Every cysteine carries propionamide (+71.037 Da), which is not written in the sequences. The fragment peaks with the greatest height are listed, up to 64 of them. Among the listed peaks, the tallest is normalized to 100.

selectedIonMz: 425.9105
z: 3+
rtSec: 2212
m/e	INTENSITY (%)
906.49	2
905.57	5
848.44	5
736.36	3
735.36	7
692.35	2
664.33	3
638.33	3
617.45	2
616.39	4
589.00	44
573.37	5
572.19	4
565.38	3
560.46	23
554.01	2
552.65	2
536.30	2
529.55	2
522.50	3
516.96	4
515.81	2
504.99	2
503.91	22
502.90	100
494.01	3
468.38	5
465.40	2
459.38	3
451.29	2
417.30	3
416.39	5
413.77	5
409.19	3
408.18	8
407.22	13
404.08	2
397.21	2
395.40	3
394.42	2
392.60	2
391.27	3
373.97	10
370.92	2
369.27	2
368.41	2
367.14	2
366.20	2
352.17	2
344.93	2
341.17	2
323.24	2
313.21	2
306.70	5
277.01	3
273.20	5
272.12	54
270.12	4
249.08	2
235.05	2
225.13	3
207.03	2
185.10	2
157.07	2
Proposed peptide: VGLAQALVHDPR
Confidence in the match: near certain
Formula: C56H94N18O16; Calculated monoisotopic mass: 1274.7095 Da; Backbone bonds with an ion: 4 of 11; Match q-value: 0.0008; Observed mass: 1274.710 Da; Order not shown by the fragments: L3-A4, Q5-D10, P11-R12
Interpreted peaks: y2 272.12 | b4-H2O 323.24 | y10^3 373.97 | y8^2 468.38 | b10^2 502.90 | y10^2 560.46 | y11^2 589.00

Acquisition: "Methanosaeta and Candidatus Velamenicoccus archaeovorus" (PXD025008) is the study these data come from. Sample conditions: run type: fraction series; organism: Methanosaeta and Candidatus Velamenicoccus archaeovorus (enrichment culture); material: cells; medium: methanogenic medium with limonene as carbon source; extract: 10 000 S pellet (10kS cells); fraction: gel slice 02. The proteins had been digested by trypsin. Instrument: LTQ Orbitrap Velos (fragmentation by CID). MS2 resolution: low (0.5 m/z tolerance).